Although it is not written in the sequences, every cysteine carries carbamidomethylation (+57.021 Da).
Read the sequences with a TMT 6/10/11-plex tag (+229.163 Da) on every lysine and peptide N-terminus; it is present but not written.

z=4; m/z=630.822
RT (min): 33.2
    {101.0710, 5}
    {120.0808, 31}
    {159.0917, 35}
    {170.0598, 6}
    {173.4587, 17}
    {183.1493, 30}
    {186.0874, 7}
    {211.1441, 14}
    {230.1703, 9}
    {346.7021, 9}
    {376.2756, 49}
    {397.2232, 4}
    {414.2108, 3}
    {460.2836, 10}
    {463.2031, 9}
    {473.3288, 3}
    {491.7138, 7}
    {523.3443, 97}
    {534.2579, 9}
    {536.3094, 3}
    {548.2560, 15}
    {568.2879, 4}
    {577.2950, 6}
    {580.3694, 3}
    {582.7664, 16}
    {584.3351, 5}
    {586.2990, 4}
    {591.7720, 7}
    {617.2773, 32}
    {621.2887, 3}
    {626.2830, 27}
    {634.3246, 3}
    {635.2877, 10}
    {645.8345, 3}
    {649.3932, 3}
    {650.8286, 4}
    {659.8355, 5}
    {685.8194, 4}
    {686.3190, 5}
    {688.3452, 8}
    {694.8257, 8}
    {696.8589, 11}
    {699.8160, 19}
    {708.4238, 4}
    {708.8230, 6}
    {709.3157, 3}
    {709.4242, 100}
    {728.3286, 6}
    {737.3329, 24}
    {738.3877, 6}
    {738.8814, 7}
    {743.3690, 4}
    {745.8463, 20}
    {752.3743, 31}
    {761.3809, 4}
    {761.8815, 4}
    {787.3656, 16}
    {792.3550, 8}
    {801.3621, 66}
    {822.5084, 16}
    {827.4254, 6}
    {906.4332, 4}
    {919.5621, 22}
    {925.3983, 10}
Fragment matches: 376.28 is y1 +K, 523.34 is y2 +F, 709.42 is y3 +W, 822.51 is y4 +L, 919.56 is y5 +P, 460.28 is y5 2+, 925.40 is b5, 463.20 is b5 2+, 491.71 is b6 2+ +G, 548.26 is b7 2+ +L, 591.77 is b8 2+ +S, 635.29 is b9 2+ +S, 708.82 is b10 2+ +F, 737.33 is b11 2+ +G, 801.36 is b12 2+ +Q, 906.43 is b14 2+ +PL, 346.70 is y3-NH3 2+, 584.34 is b3-H3PO4, 792.36 is b4-H2O, 827.43 is b5-H3PO4, 414.21 is b5-H3PO4 2+, 582.77 is b8-H2O 2+, 586.30 is b9-H3PO4 2+, 626.28 is b9-H2O 2+, 659.84 is b10-H3PO4 2+, 699.82 is b10-H2O 2+, 688.35 is b11-H3PO4 2+, 728.33 is b11-H2O 2+, 752.37 is b12-H3PO4 2+, 183.15 is int. PL-CO, 186.09 is int. GQ, 211.14 is int. PL, 397.22 is int. PLW, 101.07 is Imm-Q, 120.08 is Imm-F, 159.09 is Imm-W, 230.17 is cleaved tag
Top hit: RES[Phospho]QDGLSSFGQPLWFK (probable, 95%)
PTMs: phosphorylation on S3; Formula: C106[13C]8H173N26[15N]2O34P; Cleavages seen: 12 of 16; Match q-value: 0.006; Observed mass: 2519.259 Da

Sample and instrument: The analysed material came from Homo sapiens. The sample: material: sperm from semen; clinical group: normal. Digestion of the proteins employed trypsin. Setup: Orbitrap Fusion, HCD.